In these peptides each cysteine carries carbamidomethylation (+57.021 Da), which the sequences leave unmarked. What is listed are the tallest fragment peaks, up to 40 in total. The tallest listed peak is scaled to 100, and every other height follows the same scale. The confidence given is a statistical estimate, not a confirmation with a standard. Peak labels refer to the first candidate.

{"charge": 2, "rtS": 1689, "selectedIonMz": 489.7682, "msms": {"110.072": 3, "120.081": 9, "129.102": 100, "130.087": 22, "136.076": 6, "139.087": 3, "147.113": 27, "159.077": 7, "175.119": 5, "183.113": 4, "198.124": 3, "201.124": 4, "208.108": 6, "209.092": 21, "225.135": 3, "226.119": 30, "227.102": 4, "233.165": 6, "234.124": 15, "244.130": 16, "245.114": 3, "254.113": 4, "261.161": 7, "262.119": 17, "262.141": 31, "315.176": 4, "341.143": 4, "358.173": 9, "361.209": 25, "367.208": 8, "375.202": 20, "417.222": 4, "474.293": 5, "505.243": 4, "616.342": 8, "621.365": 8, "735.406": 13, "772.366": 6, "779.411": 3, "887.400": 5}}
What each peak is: 147.113 y1+ +K, 262.141 y2+ +D, 361.209 y3+ +V, 474.293 y4+ +I, 621.365 y5+ +F, 735.406 y6+ +N, 244.130 b2+ +DK, 358.173 b3+ +N, 505.243 b4+ +F, 129.102 y1-H2O+, 130.087 y1-NH3+, 245.114 y2-NH3+, 226.119 b2-H2O+, 227.102 b2-NH3+, 341.143 b3-NH3+, 233.165 int FI-CO, 234.124 int NF-CO, 261.161 int FI, 262.119 int NF, 375.202 int NFI, 120.081 imm(F)
Ranked matches:
1. DKNFIVDK, 0.99
Modified residues: none; Calculated mass: 977.5182 Da; Error: +3.7 ppm; Explained intensity: 77%; Bond coverage: 6 of 7

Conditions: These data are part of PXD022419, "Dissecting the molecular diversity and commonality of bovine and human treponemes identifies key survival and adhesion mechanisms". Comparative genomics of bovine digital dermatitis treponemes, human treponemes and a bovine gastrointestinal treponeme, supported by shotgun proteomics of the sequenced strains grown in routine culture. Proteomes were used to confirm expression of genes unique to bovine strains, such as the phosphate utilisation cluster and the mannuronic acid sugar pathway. Recorded for this sample: material: cell pellet. Digestion enzyme: trypsin. MS used: Q Exactive.